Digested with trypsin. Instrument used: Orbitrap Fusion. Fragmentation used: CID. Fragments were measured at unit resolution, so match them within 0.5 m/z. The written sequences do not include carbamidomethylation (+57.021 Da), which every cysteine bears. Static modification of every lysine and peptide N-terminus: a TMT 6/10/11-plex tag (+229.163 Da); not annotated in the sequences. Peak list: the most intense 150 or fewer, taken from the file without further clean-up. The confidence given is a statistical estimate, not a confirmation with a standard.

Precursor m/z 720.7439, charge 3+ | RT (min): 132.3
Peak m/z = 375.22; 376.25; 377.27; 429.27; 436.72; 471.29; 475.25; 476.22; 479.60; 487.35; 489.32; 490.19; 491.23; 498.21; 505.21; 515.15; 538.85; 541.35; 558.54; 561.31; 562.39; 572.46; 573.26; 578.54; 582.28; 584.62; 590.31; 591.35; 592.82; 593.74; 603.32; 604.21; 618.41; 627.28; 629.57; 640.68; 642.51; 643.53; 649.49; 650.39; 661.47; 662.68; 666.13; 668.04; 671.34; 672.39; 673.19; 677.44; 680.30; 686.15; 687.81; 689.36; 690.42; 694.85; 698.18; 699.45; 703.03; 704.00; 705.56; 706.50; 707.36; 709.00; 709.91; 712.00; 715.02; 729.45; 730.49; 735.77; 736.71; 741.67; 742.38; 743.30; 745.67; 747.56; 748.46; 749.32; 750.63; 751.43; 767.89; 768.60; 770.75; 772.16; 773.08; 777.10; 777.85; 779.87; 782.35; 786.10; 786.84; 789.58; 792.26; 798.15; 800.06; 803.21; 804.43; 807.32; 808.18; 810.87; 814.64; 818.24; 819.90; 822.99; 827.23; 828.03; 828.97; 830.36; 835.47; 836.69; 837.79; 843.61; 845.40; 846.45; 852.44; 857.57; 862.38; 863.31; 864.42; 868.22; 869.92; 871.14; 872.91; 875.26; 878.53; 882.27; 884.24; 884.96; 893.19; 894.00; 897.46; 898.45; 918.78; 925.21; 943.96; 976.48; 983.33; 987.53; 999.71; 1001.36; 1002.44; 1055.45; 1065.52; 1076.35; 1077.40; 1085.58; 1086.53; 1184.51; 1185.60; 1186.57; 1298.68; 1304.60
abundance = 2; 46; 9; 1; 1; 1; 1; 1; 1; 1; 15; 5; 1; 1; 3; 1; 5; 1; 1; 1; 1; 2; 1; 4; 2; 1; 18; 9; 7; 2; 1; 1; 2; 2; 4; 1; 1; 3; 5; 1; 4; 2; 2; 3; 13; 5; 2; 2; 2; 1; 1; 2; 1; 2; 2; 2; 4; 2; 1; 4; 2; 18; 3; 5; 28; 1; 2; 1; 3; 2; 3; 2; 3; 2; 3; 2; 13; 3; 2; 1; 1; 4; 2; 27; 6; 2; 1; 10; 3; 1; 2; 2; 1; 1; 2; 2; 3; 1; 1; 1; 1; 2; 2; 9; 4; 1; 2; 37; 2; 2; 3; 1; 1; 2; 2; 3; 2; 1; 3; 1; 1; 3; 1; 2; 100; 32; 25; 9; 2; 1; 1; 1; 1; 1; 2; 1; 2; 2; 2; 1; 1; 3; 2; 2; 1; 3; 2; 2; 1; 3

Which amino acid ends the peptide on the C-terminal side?
Lysine (K).

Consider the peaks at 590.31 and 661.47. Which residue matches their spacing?
Measured gap 71.16 versus residue mass 71.04: a match to alanine (A).

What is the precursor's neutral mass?
The neutral mass is 2159.210 Da, from (m/z − 1.00728) × 3.

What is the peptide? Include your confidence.
QLSLPETGELDSATLK (prob. 0.99)

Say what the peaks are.
y1 = 376.25; y1 13C = 377.27; y2 = 489.32; y2 13C = 490.19; y3 = 590.31; y3 13C = 591.35; b9²⁺ = 592.82; y4 = 661.47; b4 = 671.34; b4 13C = 672.39; parent-H2O³⁺ = 715.02; y5-H2O = 730.49; y5 = 748.46; y5 13C = 749.32; b12²⁺ = 750.63; b13-H2O²⁺ = 777.10; b13²⁺ = 786.10; b14²⁺ = 836.69; y6 = 863.31; b15-H2O²⁺ = 884.24; b15²⁺ or y15-H2O²⁺ = 893.19; b6 = 897.46; b6 13C = 898.45; b9 = 1184.51; b9 13C = 1185.60